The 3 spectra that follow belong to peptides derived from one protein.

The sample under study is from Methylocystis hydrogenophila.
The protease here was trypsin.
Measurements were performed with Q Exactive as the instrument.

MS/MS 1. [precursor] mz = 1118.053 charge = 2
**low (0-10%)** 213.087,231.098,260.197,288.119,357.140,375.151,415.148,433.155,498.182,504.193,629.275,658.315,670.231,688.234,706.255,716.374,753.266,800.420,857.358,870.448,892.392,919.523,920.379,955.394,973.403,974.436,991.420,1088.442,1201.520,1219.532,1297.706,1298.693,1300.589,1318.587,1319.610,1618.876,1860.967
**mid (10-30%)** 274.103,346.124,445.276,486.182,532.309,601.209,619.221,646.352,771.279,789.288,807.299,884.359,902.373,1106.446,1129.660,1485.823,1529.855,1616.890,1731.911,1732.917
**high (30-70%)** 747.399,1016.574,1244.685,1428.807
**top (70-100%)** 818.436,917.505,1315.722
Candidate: SGETEDSTIADLVVATNSGQIK
Estimated probability: 99%
Fragment annotation: int(ET-H2O) at 213.09; int(ET) at 231.10; y2 at 260.20; b3 at 274.10; int(GET) at 288.12; int(TED) at 346.12; b4-H2O at 357.14; b4 at 375.15; int(TEDS) at 433.16; y4 at 445.28; b5-H2O at 486.18; b5 at 504.19; y5 at 532.31; b6-H2O at 601.21; b6 at 619.22; y6 at 646.35; b7 at 706.26; y7 at 747.40; b8-H2O at 789.29; y8-H2O at 800.42; b8 at 807.30; y8 at 818.44; a9 at 892.39; b9-H2O at 902.37; y9 at 917.51; b9 at 920.38; b10-H2O at 973.40; b10 at 991.42; y10 at 1016.57; b11-H2O at 1088.44; b11 at 1106.45; y11 at 1129.66; b12-H2O at 1201.52; b12 at 1219.53; y12 at 1244.69; y13-H2O at 1297.71; y13-NH3 at 1298.69; b13-H2O at 1300.59; y13 at 1315.72; y14 at 1428.81; y15 at 1529.86; y16 at 1616.89; y17 at 1731.91; y17 M+1 at 1732.92; y18 at 1860.97

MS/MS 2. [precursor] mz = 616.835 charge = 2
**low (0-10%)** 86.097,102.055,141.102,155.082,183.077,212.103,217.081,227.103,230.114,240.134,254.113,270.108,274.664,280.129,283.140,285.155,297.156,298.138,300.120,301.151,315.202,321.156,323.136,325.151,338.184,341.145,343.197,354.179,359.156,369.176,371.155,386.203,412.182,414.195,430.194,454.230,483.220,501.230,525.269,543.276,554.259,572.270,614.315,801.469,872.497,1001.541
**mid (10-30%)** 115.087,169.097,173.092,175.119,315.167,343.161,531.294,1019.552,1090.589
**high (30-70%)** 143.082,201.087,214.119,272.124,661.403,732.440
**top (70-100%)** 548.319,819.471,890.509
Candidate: AAAEASALPLYR
Estimated probability: 99%
Fragment annotation: Imm-L/I at 86.10; Imm-E at 102.06; a2 at 115.09; b2 at 143.08; int(AE-CO) at 173.09; y1 at 175.12; int(AE-H2O) at 183.08; int(AE) at 201.09; int(ASA-H2O) at 212.10; b3 at 214.12; int(ASA) at 230.11; int(AAE-H2O) at 254.11; int(AAE) at 272.12; a4 at 315.17; y2-NH3 at 321.16; b4-H2O at 325.15; y2 at 338.18; b4 at 343.16; int(ASAL) at 343.20; int(AEAS) at 359.16; a5 at 386.20; b5 at 414.20; b6-H2O at 483.22; b6 at 501.23; y4-NH3 at 531.29; y4 at 548.32; b7-H2O at 554.26; b7 at 572.27; y5 at 661.40; y6 at 732.44; y7-H2O at 801.47; y7 at 819.47; y8-H2O at 872.50; y8 at 890.51; y9-H2O at 1001.54; y9 at 1019.55; y10 at 1090.59

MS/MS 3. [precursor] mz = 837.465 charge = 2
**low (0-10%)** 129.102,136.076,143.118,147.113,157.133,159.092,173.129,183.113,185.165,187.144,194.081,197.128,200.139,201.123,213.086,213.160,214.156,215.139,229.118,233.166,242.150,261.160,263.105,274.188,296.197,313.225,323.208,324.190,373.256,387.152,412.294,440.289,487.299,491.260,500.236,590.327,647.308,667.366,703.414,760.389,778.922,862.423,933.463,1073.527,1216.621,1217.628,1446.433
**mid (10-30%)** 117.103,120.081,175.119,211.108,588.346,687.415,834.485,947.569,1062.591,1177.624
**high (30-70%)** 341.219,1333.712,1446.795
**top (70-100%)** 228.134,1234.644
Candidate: VQLVGDDLFVTNVVR
Estimated probability: 99%
Fragment annotation: Imm-F at 120.08; int(VT-CO) at 173.13; y1 at 175.12; int(VT-H2O) at 183.11; int(LV-CO) at 185.17; a2 at 200.14; int(VT) at 201.12; b2-NH3 at 211.11; int(LV) at 213.16; int(QL-CO) at 214.16; b2 at 228.13; int(DL) at 229.12; int(LF-CO) at 233.17; int(QL) at 242.15; int(LF) at 261.16; y2 at 274.19; a3 at 313.23; b3-H2O at 323.21; b3-NH3 at 324.19; b3 at 341.22; y3 at 373.26; int(VGDD) at 387.15; a4 at 412.29; b4 at 440.29; y4 at 487.30; y5 at 588.35; y12++ at 667.37; y6 at 687.42; y14-H2O++ at 778.92; y7 at 834.49; y8 at 947.57; y9 at 1062.59; y10 at 1177.62; y11-NH3 at 1217.63; y11 at 1234.64; y12 at 1333.71; y13 at 1446.80

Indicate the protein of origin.
Enolase (eno, A0A3G8M187, Methylocystis rosea).

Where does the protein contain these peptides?
AAAEASALPLYR (121-132), VQLVGDDLFVTNVVR (307-321), SGETEDSTIADLVVATNSGQIK (367-388).

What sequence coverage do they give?
Covered: 49 of 427 residues = 11%.